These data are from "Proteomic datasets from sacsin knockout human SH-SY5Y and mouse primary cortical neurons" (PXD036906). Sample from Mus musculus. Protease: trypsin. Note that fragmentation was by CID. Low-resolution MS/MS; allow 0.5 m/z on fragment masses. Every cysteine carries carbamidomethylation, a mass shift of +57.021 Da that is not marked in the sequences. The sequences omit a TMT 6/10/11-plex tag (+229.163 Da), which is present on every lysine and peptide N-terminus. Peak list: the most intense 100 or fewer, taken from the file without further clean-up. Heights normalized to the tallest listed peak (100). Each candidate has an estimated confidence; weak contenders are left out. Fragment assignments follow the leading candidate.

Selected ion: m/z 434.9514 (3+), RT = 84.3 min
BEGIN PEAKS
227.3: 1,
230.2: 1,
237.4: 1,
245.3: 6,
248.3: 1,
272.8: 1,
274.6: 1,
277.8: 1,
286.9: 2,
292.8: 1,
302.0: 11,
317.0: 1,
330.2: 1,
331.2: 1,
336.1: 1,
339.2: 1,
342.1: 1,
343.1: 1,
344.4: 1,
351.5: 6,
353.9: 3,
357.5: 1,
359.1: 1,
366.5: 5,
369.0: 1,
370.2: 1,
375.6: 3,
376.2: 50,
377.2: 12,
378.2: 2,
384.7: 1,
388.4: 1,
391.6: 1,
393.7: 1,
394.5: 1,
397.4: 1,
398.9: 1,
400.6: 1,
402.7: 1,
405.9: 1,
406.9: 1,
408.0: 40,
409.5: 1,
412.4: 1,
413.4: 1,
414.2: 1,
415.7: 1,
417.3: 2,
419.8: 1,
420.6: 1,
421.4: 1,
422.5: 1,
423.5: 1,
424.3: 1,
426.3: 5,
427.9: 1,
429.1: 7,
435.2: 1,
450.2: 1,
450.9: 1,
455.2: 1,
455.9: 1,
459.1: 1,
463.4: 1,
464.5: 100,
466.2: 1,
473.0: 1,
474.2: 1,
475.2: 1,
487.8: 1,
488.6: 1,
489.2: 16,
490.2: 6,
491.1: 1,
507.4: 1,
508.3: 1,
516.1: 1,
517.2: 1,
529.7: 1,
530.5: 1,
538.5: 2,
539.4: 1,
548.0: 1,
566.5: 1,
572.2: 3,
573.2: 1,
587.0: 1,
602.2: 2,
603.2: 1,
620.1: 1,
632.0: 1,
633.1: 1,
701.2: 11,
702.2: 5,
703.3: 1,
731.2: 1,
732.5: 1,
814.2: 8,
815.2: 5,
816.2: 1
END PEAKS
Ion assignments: y3^2+ (302.0) | y1 (376.2) | y1 13C (377.2) | b5^2+ (408.0) | parent-H2O^3+ (429.1) | b6^2+ (464.5) | y2 (489.2) | y2 13C (490.2) | b3 (572.2) | b3 13C (573.2) | y3 (602.2) | y3 13C (603.2) | b4 (701.2) | b4 13C (702.2) | b5 (814.2) | b5 13C (815.2)
Putative peptide: QTLEILK
Confidence: 85%
Other candidates: QTIELLK, probability 15%
Chemical formula: C54[13C]8H109N11[15N]2O16 | Mass error: -0.0 ppm | Intensity explained: 77% | Bonds covered: 4 of 6